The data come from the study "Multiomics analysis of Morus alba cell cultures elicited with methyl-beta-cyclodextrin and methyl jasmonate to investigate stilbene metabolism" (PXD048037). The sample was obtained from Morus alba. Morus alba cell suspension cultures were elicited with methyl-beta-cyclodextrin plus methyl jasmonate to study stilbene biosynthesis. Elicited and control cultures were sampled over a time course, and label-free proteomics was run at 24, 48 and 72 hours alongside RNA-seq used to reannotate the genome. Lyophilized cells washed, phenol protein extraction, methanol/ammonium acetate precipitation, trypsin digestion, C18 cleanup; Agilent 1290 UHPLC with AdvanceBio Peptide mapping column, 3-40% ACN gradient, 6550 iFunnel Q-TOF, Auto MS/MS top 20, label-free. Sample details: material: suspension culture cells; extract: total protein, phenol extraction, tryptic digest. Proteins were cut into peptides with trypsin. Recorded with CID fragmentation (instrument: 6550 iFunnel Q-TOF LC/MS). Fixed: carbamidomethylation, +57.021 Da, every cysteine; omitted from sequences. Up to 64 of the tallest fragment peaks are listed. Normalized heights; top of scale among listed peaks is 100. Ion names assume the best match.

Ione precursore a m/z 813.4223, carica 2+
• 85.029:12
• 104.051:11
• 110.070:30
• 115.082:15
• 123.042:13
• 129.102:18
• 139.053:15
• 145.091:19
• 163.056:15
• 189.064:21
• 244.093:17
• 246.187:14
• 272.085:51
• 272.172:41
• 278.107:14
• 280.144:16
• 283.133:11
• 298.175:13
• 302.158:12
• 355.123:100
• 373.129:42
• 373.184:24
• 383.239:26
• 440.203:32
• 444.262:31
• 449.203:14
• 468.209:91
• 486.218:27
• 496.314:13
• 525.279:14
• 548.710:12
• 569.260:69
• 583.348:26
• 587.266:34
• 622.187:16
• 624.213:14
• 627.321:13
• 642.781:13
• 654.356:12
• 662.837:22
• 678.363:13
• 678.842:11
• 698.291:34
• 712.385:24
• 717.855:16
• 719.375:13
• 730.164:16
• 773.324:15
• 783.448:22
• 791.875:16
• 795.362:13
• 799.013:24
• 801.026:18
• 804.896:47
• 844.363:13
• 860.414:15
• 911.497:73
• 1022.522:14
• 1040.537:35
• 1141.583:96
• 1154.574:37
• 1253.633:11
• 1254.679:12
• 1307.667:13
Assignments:
1154.574  y10
1253.633  y11 +V
627.321  y11^2
662.837  y12^2 +A
719.375  y13^2 +L
302.158  b3 +GML
373.184  b4 +A
129.102  y1-H2O
1307.667  y12-NH3
804.896  precursor-NH3^2
104.051  Imm-M
Proposed peptide: GMLAVYNSLSEEGKK (0.90)
Modifications: none; Formula: C70H116N18O24S; Theoretical neutral mass: 1624.8131 Da; Error: +10.4 ppm; Matched intensity: 14%; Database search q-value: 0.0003